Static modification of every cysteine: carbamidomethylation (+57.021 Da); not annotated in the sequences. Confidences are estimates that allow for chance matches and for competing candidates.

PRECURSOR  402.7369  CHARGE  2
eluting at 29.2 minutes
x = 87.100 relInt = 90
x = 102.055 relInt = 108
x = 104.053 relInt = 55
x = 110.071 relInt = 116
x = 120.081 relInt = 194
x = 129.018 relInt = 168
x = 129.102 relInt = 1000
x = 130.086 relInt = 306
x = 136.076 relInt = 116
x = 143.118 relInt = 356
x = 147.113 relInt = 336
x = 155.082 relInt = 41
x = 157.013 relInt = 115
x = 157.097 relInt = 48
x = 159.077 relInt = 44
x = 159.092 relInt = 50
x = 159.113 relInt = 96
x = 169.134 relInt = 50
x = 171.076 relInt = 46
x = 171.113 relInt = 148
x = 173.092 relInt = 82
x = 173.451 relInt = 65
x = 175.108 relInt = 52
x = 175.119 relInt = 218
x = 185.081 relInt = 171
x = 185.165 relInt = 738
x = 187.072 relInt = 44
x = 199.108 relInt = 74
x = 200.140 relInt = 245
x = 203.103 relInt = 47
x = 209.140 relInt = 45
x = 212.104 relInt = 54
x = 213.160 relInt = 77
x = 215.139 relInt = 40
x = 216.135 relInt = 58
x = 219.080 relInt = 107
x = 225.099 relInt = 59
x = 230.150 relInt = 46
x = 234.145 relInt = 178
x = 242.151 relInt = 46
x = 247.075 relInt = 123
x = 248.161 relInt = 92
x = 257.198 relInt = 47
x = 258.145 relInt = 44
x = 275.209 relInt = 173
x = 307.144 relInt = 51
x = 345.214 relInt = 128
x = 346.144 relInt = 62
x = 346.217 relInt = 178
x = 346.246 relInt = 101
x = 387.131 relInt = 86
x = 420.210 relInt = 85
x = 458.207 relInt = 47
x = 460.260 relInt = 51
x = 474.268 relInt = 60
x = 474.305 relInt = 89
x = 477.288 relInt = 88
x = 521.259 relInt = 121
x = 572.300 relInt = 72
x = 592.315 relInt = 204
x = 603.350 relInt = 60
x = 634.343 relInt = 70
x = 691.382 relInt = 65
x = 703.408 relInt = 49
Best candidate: LVDMAKK
Conf.: 99%
Modifications: none
Elemental formula: C35H65N9O10S
Error: +2.2 ppm
Share of listed intensity explained: 41%
Bonds covered: 6 of 6
Organism: Fusobacterium nucleatum
Observed mass: 803.459 Da
Stretches of unproven order: none
Peak labels: y1+ 147.113 | y2+ 275.209 | y3+ 346.246 | y4+ 477.288 | y5+ 592.315 | y6+ 691.382 | b2+ 213.160 | y1-H2O+ 129.102 | y1-NH3+ 130.086 | y2-H2O+ 257.198 | y4-NH3+ 460.260 | a2+ 185.165 | int. VDM 346.144 | imm M 104.053

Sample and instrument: Sample organism: Fusobacterium nucleatum subsp. nucleatum ATCC 23726. Sample details: strain: ATCC 23726; material: cells; genome: NZ_CP028109.1. Digestion enzyme: trypsin. How were the spectra acquired? On Orbitrap Fusion, using HCD.